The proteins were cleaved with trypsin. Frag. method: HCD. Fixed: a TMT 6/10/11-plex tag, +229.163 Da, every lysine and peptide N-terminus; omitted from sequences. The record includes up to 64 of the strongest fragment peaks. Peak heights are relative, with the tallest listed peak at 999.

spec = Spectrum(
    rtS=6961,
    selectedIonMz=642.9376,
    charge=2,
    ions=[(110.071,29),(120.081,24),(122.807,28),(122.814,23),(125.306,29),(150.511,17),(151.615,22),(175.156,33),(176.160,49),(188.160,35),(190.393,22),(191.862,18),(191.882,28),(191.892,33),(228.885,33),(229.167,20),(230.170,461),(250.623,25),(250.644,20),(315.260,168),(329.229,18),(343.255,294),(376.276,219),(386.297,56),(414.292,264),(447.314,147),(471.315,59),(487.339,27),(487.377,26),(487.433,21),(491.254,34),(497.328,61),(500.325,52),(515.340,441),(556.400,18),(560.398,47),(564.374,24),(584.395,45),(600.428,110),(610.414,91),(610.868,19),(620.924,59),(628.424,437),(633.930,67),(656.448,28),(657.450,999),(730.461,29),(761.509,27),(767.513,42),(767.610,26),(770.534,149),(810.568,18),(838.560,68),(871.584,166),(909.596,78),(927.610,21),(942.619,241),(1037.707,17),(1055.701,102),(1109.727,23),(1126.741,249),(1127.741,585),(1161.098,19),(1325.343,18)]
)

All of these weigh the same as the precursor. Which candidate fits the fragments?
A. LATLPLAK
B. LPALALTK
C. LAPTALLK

Answer: A
Matched b and y ions per candidate: 14 for A, 4 for B and 6 for C.

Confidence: secure, 99%
Fragment matches: 376.276 y1 | 447.314 y2 | 560.398 y3 | 657.450 y4 | 329.229 y4++ | 770.534 y5 | 871.584 y6 | 942.619 y7 | 343.255 b1 | 414.292 b2 | 515.340 b3 | 628.424 b4 | 838.560 b6 | 909.596 b7 | 497.328 b3-H2O | 610.414 b4-H2O | 315.260 a1 | 386.297 a2 | 600.428 a4 | 810.568 a6 | 633.930 p-H2O++ | 230.170 intact tag